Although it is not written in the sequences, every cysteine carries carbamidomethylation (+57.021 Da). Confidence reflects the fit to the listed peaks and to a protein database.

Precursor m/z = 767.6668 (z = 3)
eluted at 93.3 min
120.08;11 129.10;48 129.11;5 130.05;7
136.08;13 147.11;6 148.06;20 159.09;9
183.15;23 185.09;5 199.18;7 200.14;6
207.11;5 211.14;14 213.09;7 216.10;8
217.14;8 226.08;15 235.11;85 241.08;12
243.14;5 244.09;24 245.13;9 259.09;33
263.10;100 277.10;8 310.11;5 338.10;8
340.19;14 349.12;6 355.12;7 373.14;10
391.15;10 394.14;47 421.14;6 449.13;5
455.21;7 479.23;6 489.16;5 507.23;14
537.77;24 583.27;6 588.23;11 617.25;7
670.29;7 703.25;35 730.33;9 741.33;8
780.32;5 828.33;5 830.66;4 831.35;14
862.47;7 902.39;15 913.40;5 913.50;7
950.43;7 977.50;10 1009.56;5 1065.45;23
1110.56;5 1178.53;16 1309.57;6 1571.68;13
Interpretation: DFMLYAKPCCAVDPIENEE 99%
Modifications: only the fixed ones; Molecular formula: C99H149N23O34S3; Error: -0.6 ppm; Neutral mass: 2299.979 Da; Order not fixed by the main ion series: D1-F2, K7-D13, P14-E16
Identified fragments: 148.06 y1, 277.10 y2, 391.15 y3, 730.33 y6, 263.10 b2, 394.14 b3, 507.23 b4, 670.29 b5, 741.33 b6, 1571.68 b13, 130.05 y1-H2O, 259.09 y2-H2O, 373.14 y3-H2O, 828.33 y7-NH3, 235.11 a2, 479.23 a4, 183.15 PI-CO internal, 185.09 DP-CO internal, 200.14 AK internal, 211.14 PI internal, 213.09 DP internal, 216.10 EN-CO internal, 217.14 ML-CO internal, 226.08 EN-H2O internal, 243.14 IE internal, 244.09 EN internal, 245.13 ML internal, 340.19 PIE internal, 455.21 DPIE internal, 489.16 PCCA internal, 583.27 PIENE internal, 588.23 PCCAV internal, 703.25 PCCAVD internal, 120.08 F immonium, 136.08 Y immonium

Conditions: The enzyme used for digestion was Asp-N. The peptide ions were fragmented by HCD; the mass spectrometer was Orbitrap Exploris 480.